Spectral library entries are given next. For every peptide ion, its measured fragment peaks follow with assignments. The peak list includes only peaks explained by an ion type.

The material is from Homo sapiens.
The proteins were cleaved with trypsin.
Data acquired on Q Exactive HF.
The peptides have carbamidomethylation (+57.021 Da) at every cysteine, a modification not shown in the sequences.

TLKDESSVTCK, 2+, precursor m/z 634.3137
pk 129.102 100 [y1-H2O]
pk 147.113 14 [y1]
pk 187.144 71 [a2]
pk 307.141 12 [y2]
pk 408.193 20 [y3]
pk 527.245 40 [y9++]
pk 625.308 12 [precursor-H2O++]
pk 681.316 13 [y6]
pk 925.392 51 [y8]
pk 1053.476 16 [y9]
Confidence: almost certain, 99%

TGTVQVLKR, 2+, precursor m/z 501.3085
pk 131.081 12 [a2]
pk 159.077 19 [b2]
pk 175.119 64 [y1]
pk 213.157 11 [internal-VL]
pk 242.114 36 [b3-H2O]
pk 260.125 20 [b3]
pk 371.746 11 [y6++]
pk 416.298 22 [y3]
pk 422.278 11 [y7++]
pk 450.780 11 [y8++]
pk 515.366 37 [y4]
pk 643.429 100 [y5]
pk 742.483 45 [y6]
pk 843.528 10 [y7]
Confidence: almost certain, 99%

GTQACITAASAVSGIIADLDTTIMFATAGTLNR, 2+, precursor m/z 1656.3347
pk 101.071 9 [Q immonium]
pk 175.118 35 [y1]
pk 232.075 22 [internal-AC]
pk 269.124 13 [b3-H2O]
pk 287.135 11 [b3]
pk 289.162 12 [y2]
pk 358.172 46 [b4]
pk 360.132 11 [internal-QAC]
pk 402.247 9 [y3]
pk 446.206 20 [internal-ACIT]
pk 518.204 29 [b5]
pk 560.316 66 [y5]
pk 613.273 26 [b6-H2O]
pk 714.324 11 [b7-H2O]
pk 732.406 73 [y7]
pk 785.351 42 [b8-H2O]
pk 803.422 82 [y8]
pk 856.396 41 [b9-H2O]
pk 874.405 32 [b9]
pk 943.428 22 [b10-H2O]
pk 950.499 71 [y9]
pk 1014.462 12 [b11-H2O]
pk 1081.540 100 [y10]
pk 1113.535 8 [b12-H2O]
pk 1194.618 30 [y11]
pk 1200.580 9 [b13-H2O]
pk 1295.673 24 [y12]
pk 1396.733 54 [y13]
pk 1397.713 35 [y28++]
pk 1511.744 39 [y14]
pk 1624.806 31 [y15]
pk 1739.844 29 [y16]
pk 1810.868 62 [y17]
pk 1923.988 47 [y18]
pk 2094.080 23 [y20]
pk 2181.142 52 [y21]
pk 2438.230 8 [y24]
Confidence: almost certain, 99%